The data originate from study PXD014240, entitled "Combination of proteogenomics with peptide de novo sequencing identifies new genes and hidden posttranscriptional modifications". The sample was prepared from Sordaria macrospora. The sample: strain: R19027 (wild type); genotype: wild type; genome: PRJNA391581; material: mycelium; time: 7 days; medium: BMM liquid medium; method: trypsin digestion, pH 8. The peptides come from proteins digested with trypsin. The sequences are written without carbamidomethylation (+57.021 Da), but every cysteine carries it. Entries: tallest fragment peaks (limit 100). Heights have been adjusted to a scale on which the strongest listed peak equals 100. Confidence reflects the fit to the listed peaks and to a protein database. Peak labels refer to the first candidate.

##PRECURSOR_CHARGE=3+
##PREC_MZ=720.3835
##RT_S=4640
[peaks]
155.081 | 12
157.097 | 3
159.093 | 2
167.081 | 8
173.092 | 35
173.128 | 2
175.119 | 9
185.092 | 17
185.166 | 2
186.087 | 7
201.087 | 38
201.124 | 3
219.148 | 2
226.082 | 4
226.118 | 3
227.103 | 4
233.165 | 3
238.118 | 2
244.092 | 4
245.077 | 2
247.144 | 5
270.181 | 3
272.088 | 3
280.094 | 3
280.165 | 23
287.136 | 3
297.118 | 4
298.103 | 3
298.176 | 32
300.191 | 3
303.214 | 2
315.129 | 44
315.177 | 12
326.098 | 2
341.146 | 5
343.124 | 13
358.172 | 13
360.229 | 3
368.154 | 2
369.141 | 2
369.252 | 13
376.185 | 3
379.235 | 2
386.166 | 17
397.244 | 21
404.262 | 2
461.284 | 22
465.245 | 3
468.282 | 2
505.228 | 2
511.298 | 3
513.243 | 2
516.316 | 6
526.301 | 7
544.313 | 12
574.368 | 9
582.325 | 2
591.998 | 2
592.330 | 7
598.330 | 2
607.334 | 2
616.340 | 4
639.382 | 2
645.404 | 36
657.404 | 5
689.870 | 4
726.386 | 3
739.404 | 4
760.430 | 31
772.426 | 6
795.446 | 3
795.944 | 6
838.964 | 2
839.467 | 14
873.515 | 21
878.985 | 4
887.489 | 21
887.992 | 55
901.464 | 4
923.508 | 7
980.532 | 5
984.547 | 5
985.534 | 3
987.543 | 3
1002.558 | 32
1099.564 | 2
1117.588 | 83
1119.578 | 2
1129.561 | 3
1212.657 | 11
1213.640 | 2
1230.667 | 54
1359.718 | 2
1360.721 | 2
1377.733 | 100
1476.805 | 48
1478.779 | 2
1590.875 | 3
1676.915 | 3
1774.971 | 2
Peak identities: 175.119 [y(1)], 303.214 [y(2)], 404.262 [y(3)], 461.284 [y(4)], 574.368 [y(5)], 645.404 [y(6)], 760.430 [y(7)], 873.515 [y(8)], 1002.558 [y(9)], 1117.588 [y(10)], 1230.667 [y(11)], 1377.733 [y(12)], 1476.805 [y(13)], 795.446 [y(14)²⁺], 1676.915 [y(15)], 838.964 [y(15)²⁺], 887.489 [y(16)²⁺], 201.087 [b(2)], 315.129 [b(3)], 386.166 [b(4)], 984.547 [y(9)-H2O], 985.534 [y(9)-NH3], 1099.564 [y(10)-H2O], 1212.657 [y(11)-H2O], 1213.640 [y(11)-NH3], 1359.718 [y(12)-H2O], 1360.721 [y(12)-NH3], 297.118 [b(3)-H2O], 298.103 [b(3)-NH3], 368.154 [b(4)-H2O], 369.141 [b(4)-NH3], 173.092 [a(2)], 287.136 [a(3)], 358.172 [a(4)], 157.097 [int(PS-CO)], 167.081 [int(PS-H2O)], 173.128 [int(SI-CO)], 185.092 [int(PS)], 186.087 [int(NA)], 201.124 [int(SI)], 219.148 [int(VF-CO)], 226.082 [int(EN-H2O)], 244.092 [int(EN)], 245.077 [int(DE)], 247.144 [int(VF)], 280.165 [int(PSI-H2O)], 298.176 [int(PSI)], 300.191 [int(SIV)], 360.229 [int(IVF)], 376.185 [int(FID)], 397.244 [int(PSIV)], 505.228 [int(FIDE)], 544.313 [int(PSIVF)]
Likeliest peptide: AENAPSIVFIDEIDAIGTKR, 0.99
Elemental formula: C95H155N25O32 | Mass error: +0.8 ppm | Matched intensity: 76% | Bonds covered: 18 of 19 | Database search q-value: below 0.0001 | Protein's organism: Sordaria macrospora | Precursor neutral mass: 2158.129 Da